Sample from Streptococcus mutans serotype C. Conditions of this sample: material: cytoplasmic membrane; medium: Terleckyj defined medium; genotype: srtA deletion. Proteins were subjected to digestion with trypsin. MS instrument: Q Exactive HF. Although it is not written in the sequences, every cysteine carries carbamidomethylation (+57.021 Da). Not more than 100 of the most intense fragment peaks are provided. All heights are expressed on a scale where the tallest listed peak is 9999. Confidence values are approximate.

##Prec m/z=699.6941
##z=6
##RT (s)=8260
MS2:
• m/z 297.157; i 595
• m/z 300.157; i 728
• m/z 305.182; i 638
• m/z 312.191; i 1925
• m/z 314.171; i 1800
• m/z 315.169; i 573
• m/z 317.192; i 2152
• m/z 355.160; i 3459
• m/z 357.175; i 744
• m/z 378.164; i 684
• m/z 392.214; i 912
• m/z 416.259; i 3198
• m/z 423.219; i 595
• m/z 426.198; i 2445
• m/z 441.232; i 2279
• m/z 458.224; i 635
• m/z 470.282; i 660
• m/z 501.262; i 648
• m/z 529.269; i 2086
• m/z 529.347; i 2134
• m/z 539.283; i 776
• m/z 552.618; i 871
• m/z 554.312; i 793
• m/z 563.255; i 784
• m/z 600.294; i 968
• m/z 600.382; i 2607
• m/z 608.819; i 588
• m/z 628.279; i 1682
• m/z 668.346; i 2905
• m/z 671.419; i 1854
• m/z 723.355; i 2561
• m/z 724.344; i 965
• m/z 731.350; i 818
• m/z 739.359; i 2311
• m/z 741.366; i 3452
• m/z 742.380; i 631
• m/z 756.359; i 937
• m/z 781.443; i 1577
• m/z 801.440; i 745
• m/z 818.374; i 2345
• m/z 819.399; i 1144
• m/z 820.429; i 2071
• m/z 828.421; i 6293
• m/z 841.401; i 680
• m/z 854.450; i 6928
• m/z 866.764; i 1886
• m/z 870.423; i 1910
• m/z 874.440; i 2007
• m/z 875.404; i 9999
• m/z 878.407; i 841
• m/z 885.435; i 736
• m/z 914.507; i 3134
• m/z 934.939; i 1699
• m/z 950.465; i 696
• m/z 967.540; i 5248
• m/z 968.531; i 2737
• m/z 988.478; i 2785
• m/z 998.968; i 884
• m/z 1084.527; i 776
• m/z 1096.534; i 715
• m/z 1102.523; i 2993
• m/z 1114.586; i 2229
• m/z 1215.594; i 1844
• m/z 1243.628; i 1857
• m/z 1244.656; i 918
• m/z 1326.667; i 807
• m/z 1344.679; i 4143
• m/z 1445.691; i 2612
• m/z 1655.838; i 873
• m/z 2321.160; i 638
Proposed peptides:
1. FGNTHALILFETPQEALEAIEGGVPITELNIGSMAHSTGK, probable
Modified residues: none | Molecular formula: C186H294N48O60S | Calculated mass: 4192.1151 Da | Error: +1.4 ppm | Matched intensity: 65% | Backbone bonds with an ion: 20 of 39 | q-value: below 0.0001 | Species: Streptococcus mutans | Precursor neutral mass: 4192.121 Da
Fragment assignments: 305.182: y3 | 312.191: int PIT | 314.171: int EAL | 355.160: int PQE | 357.175: y7-H2O++ | 378.164: int FET | 392.214: y4 | 426.198: int PQEA | 441.232: int PITE | 458.224: int TELN | 529.269: y5 | 539.283: int PQEAL | 552.618: y16+++ | 554.312: int PITEL | 600.294: y6 | 628.279: b6 | 723.355: y14++ | 724.344: b7-NH3 | 731.350: y7 | 741.366: b7 | 818.374: y8 | 819.399: y16-H2O++ | 828.421: y16++ | 841.401: b15-NH3++ | 854.450: b8 | 875.404: y9 | 885.435: b16++ | 950.465: y28+++ | 967.540: b9 | 988.478: y10 | 1084.527: y11-H2O | 1102.523: y11 | 1114.586: b10 | 1215.594: y12 | 1243.628: b11 | 1326.667: b12-H2O | 1344.679: b12 | 1445.691: y14 | 1655.838: y16